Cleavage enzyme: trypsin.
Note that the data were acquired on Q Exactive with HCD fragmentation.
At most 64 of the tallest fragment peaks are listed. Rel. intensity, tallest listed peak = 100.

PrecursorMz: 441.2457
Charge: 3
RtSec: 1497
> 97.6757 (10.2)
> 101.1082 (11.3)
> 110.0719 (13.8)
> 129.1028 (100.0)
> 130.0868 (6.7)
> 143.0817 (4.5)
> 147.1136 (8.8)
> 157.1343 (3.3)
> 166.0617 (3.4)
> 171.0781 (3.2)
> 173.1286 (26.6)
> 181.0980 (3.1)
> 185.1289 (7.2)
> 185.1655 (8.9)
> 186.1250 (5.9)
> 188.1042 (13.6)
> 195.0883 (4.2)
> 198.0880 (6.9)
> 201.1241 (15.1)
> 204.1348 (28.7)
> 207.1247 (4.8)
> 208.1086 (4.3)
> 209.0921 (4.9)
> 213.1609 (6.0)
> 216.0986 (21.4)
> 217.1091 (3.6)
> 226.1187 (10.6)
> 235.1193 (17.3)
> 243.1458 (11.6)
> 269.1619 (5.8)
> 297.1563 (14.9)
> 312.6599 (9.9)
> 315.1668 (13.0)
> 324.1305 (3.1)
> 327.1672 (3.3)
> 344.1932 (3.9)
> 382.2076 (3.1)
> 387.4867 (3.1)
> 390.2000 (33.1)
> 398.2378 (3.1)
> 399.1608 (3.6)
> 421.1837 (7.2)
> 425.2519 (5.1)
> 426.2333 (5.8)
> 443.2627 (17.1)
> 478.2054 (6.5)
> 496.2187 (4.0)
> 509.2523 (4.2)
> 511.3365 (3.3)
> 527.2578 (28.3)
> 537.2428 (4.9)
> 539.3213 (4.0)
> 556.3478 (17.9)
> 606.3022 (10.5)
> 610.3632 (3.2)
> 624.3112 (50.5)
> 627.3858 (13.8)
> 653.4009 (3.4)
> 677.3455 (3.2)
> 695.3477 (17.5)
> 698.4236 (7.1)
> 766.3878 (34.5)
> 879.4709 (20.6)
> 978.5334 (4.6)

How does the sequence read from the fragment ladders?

The precursor is at m/z 441.2457, its charge is 3+, and its neutral mass is 1320.715 Da.

For the y series, read from the C-terminus and start from water plus a proton (19.018):
y1 147.1136: +128.0958 = K
y2 204.1348: +57.0212 = G
y(n) 390.2000: +186.0652 = perhaps W, or A + D, or E + G (order unknown)
y(n) 527.2578: +137.0578 = H
y(n) 624.3112: +97.0534 = P
y(n) 695.3477: +71.0365 = A
y(n) 766.3878: +71.0401 = A
y(n) 879.4709: +113.0831 = L/I
y(n) 978.5334: +99.0625 = V
Last y ion to whole peptide (MH+): 343.19 = an unresolved gap

The b-ion series, read from the N-terminus, with a start of 1.007 (one proton):
b2 243.1458: +242.1385 = perhaps E + L/I, or K + N (order unknown)
b3 344.1932: +101.0474 = T
b4 443.2627: +99.0695 = V
b5 556.3478: +113.0851 = L/I
b6 627.3858: +71.0380 = A
b7 698.4236: +71.0378 = A

Putting the steps together: [gap 242.1385]TVLAAPH[gap 186.0652]GK. This is not a full sequence. L is written for L/I.

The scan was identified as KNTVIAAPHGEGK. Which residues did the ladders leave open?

KN accounts for the 242.1385 gap (calc. 242.138).
GE accounts for the 186.0652 gap (calc. 186.064).
Its calculated mass is 1320.715 Da, and the precursor gives 1320.715.

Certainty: very strong, 99%
Peak identities: 147.11 -> y1 +K, 204.13 -> y2 +G, 390.20 -> y4 +GE, 527.26 -> y5 +H, 624.31 -> y6 +P, 312.66 -> y6^2, 695.35 -> y7 +A, 766.39 -> y8 +A, 879.47 -> y9 +I, 978.53 -> y10 +V, 243.15 -> b2 +KN, 344.19 -> b3 +T, 443.26 -> b4 +V, 556.35 -> b5 +I, 627.39 -> b6 +A, 698.42 -> b7 +A, 398.24 -> b8^2 +P, 129.10 -> y1-H2O, 130.09 -> y1-NH3, 186.13 -> y2-H2O, 315.17 -> y3-H2O, 509.25 -> y5-H2O, 606.30 -> y6-H2O, 677.35 -> y7-H2O, 226.12 -> b2-NH3, 327.17 -> b3-NH3, 425.25 -> b4-H2O, 426.23 -> b4-NH3, 539.32 -> b5-NH3, 610.36 -> b6-NH3, 101.11 -> a1, 143.08 -> int(AA), 157.13 -> int(IA-CO), 173.13 -> int(TV-CO), 185.13 -> int(IA), 185.17 -> int(VI-CO), 188.10 -> int(NT-CO), 195.09 -> int(HG), 198.09 -> int(NT-H2O), 201.12 -> int(TV), 207.12 -> int(PH-CO), 213.16 -> int(VI), 216.10 -> int(NT), 235.12 -> int(PH), 324.13 -> int(HGE), 421.18 -> int(PHGE), 478.21 -> int(PHGEG), 110.07 -> imm(H)